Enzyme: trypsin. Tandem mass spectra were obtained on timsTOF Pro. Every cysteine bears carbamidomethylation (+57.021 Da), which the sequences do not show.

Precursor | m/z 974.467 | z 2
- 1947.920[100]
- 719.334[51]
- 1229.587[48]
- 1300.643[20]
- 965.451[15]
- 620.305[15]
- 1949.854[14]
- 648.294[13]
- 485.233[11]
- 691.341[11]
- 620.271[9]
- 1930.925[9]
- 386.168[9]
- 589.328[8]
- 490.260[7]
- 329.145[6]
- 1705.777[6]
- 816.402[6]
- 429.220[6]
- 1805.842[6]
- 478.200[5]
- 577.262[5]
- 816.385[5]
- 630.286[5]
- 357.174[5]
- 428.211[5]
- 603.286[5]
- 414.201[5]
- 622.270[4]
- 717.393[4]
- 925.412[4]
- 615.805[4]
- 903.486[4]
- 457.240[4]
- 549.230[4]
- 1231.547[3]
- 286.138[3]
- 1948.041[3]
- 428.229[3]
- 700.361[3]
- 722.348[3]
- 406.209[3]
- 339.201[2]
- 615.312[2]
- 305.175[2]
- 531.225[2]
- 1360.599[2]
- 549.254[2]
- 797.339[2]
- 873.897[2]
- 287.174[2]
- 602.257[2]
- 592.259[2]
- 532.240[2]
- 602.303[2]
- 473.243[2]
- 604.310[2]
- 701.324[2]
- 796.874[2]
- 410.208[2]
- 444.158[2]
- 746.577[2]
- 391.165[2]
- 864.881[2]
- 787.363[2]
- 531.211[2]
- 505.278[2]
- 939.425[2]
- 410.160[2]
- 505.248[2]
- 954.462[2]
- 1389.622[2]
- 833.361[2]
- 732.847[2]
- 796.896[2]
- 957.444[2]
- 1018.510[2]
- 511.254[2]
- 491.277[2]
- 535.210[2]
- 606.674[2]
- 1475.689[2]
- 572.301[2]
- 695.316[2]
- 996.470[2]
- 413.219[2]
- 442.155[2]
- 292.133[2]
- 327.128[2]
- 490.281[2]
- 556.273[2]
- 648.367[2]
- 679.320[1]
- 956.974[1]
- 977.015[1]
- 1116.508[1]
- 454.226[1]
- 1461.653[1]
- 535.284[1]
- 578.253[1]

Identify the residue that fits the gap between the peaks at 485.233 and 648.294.
Difference 163.061, in line with tyrosine (Y) (residue mass 163.063).

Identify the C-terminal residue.
That is lysine (K).

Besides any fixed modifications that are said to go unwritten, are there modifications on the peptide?
No reportable modification.

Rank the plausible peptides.
AAVDAGYAPNDWQVGQTGK
Probability: 99%

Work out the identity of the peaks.
precursor = 1947.920 | b(8) = 719.334 | y(11) = 1229.587 | y(12) = 1300.643 | precursor-H2O^2 = 965.451 | a(7) = 620.305 | b(7) = 648.294 | b(6) = 485.233 | a(8) = 691.341 | y(6) = 589.328 | y(5) = 490.260 | y(17) = 1805.842 | b(9) = 816.385 | b(7)-H2O = 630.286 | b(4) = 357.174 | b(5) = 428.211 | y(7) = 717.393 | y(8) = 903.486 | a(6) = 457.240 | b(12) = 1231.547 | int(AVD) = 286.138 | y(7)-NH3 = 700.361 | y(3)-H2O = 287.174 | y(5)-NH3 = 473.243 | b(8)-H2O = 701.324 | b(5)-H2O = 410.208 | y(15)-H2O^2 = 787.363 | y(9) = 1018.510 | y(6)-NH3 = 572.301 | int(PND) = 327.128

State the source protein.
Electron transfer flavoprotein subunit alpha (etfA, Q57AT4), residues 229 to 247.

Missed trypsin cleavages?
Zero missed sites.

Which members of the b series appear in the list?
b4, b5, b6, b7, b8, b9 and b12.

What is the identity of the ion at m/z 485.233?
The signal at m/z 485.233 corresponds to b(6), namely the first 6 residues (AAVDAG), charge 1+.